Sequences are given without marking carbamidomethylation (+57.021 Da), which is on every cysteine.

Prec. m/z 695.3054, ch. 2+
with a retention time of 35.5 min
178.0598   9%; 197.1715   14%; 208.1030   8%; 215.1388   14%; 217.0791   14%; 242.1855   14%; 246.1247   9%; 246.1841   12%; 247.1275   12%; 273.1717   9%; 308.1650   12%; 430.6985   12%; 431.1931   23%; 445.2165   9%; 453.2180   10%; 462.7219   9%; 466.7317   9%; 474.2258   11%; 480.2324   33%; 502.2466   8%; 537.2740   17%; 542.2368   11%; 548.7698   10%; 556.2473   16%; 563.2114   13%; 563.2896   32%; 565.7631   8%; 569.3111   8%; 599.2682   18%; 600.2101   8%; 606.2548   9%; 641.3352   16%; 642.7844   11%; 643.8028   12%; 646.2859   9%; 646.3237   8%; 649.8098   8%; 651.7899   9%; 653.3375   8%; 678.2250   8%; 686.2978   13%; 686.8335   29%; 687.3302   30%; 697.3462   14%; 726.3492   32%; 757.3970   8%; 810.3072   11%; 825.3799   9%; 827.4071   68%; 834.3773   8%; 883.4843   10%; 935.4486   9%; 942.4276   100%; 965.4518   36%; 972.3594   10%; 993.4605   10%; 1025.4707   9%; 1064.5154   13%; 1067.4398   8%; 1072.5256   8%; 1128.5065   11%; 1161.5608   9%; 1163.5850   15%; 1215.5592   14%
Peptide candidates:
1. SSSWDTYYQPR, probability 0.99
Modifications: none
Calculated monoisotopic mass: 1388.5997 Da
Matched intensity: 36%
Organism: Homo sapiens
Measured neutral mass: 1388.596 Da
Ion assignments: 462.7219 = y7-H2O++; 556.2473 = y8-NH3++; 563.2114 = b5; 563.2896 = y4; 599.2682 = y9-H2O++; 642.7844 = y10-H2O++; 651.7899 = y10++; 686.2978 = precursor-H2O++; 726.3492 = y5; 827.4071 = y6; 942.4276 = y7; 972.3594 = b8-H2O; 1128.5065 = y8; 1215.5592 = y9

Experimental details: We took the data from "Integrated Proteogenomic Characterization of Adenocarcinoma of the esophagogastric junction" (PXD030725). In terms of species, the sample is from Homo sapiens. The sample: material: esophagogastric junction tissue. Digestion protease: trypsin. Which instrument? autoflex.